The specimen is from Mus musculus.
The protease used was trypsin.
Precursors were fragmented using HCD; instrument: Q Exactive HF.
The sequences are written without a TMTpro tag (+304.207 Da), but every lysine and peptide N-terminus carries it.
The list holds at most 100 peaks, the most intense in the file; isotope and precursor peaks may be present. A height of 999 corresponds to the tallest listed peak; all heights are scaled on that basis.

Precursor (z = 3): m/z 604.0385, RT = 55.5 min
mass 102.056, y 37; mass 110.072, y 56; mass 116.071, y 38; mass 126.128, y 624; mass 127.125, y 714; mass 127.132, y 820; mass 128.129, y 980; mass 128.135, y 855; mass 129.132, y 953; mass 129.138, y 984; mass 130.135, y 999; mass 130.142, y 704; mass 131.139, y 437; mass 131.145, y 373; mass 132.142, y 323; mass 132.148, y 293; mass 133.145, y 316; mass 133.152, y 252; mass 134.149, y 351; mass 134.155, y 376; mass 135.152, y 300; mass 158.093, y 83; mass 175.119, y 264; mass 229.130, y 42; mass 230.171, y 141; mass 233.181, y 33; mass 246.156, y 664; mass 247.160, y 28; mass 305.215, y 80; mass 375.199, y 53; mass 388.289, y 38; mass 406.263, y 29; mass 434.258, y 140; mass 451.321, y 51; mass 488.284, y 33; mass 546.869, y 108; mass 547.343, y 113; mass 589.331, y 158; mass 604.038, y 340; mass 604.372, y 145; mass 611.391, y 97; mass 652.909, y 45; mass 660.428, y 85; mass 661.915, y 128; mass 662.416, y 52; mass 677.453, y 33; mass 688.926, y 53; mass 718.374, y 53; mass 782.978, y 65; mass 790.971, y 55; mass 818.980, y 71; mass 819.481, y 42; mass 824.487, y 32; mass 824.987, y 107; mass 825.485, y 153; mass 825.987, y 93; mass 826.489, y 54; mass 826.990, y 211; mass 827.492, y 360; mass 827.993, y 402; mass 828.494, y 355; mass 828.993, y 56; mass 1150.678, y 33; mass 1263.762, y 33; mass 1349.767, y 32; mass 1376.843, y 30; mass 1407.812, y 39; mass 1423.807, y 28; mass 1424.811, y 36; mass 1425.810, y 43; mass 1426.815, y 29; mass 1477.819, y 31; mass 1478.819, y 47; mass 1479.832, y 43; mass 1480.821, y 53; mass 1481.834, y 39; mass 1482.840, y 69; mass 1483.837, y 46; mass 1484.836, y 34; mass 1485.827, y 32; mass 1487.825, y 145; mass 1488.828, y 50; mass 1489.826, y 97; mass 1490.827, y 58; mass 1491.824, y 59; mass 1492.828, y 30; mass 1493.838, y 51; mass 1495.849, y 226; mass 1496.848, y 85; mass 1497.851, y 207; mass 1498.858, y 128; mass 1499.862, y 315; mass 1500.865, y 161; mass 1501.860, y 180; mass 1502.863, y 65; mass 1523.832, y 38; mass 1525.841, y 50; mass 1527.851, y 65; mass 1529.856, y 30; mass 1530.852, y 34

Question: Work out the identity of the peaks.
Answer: 175.119 is y1; 246.156 is y2; 375.199 is y3; 488.284 is y4; 589.331 is y5; 718.374 is y6; 1150.678 is y7; 1263.762 is y8; 1376.843 is y9; 688.926 is y9 2+; 434.258 is b1; 547.343 is b2; 660.428 is b3; 546.869 is b4 2+; 611.391 is b5 2+; 661.915 is b6 2+; 782.978 is b8 2+; 158.093 is y1-NH3; 229.130 is y2-NH3; 652.909 is b6-H2O 2+; 406.263 is a1; 604.038 is prec 3+; 102.056 is Imm-E; 305.215 is tag ion; 126.128 is reporter; 127.125 is reporter; 127.132 is reporter; 128.129 is reporter; 128.135 is reporter; 129.132 is reporter; 129.138 is reporter; 130.135 is reporter; 130.142 is reporter; 131.139 is reporter; 131.145 is reporter; 132.142 is reporter; 132.148 is reporter; 133.145 is reporter; 133.152 is reporter; 134.149 is reporter; 134.155 is reporter; 135.152 is reporter; 247.160 is y2 13C; 604.372 is prec 3+ 13C; 662.416 is b6 2+ 13C

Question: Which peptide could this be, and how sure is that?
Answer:
1. ELLKETIEAR [0.99]

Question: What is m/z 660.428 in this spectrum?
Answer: That peak, m/z 660.428, is b3: the first 3 residues (ELL), charge 1+.

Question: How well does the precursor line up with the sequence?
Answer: The calculated value is m/z 604.0358, and the resulting error is +4.4 ppm.

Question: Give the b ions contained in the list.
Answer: b1, b2, b3, b4, b5, b6 and b8.

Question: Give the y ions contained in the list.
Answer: y1, y2, y3, y4, y5, y6, y7, y8 and y9.